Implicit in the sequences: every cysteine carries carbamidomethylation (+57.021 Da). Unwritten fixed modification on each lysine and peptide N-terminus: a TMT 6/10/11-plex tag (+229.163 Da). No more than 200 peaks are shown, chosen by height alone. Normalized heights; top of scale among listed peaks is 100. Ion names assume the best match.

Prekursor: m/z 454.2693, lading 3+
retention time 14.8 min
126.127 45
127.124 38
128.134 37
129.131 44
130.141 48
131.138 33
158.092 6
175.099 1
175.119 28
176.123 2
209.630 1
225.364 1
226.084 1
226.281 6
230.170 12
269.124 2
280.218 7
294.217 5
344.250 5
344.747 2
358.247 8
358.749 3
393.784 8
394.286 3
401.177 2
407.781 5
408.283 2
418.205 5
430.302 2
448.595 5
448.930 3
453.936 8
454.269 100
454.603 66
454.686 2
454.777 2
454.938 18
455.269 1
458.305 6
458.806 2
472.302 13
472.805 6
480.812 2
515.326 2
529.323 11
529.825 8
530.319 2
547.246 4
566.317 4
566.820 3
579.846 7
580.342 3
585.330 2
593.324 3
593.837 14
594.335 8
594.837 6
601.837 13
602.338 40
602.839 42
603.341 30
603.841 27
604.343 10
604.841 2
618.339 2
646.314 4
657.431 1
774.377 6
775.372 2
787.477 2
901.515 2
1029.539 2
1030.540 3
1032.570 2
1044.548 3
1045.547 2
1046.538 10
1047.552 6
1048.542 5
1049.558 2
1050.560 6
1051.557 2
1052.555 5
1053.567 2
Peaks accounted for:
454.269 → prec^3+
454.603 → prec^3+ isotope
130.141 → tag reporter
126.127 → tag reporter
129.131 → tag reporter
127.124 → tag reporter
128.134 → tag reporter
131.138 → tag reporter
175.119 → y1
454.938 → prec^3+ 2nd isotope
472.302 → b4^2+
230.170 → tag ion
529.323 → b5^2+
529.825 → b5^2+ isotope
358.247 → b2^2+
472.805 → b4^2+ isotope
774.377 → y6
158.092 → y1-NH3
294.217 → b1^2+
448.595 → prec-NH3^3+
418.205 → y3
407.781 → b3^2+
646.314 → y5
547.246 → y4
358.749 → b2^2+ isotope
448.930 → prec-NH3^3+ isotope
408.283 → b3^2+ isotope
401.177 → y3-NH3
585.330 → b6-NH3^2+
176.123 → y1 isotope
455.269 → prec^3+ 3rd isotope
Top hit: KQVENER
Confidence: 99%
Formula: C52[13C]8H103N15[15N]2O18 | Calculated mass: 1359.7876 Da | Precursor error: -1.1 ppm | Bonds covered: 6 of 6 | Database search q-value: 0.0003 | Source protein: Pinin (PNN, Q9H307) | Taxon: Homo sapiens

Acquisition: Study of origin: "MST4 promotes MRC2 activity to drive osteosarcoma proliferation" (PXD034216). Taxon: Homo sapiens. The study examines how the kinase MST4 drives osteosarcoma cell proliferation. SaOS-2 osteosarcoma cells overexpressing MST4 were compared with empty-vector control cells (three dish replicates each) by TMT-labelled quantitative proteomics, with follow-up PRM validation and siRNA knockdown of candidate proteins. Sample conditions: strain: SaOS-2; material: osteosarcoma cells; tmt mix: MST4 overexpression and empty vector control, three replicates each. Digest: trypsin. Spectra from Orbitrap Fusion, fragmentation method HCD.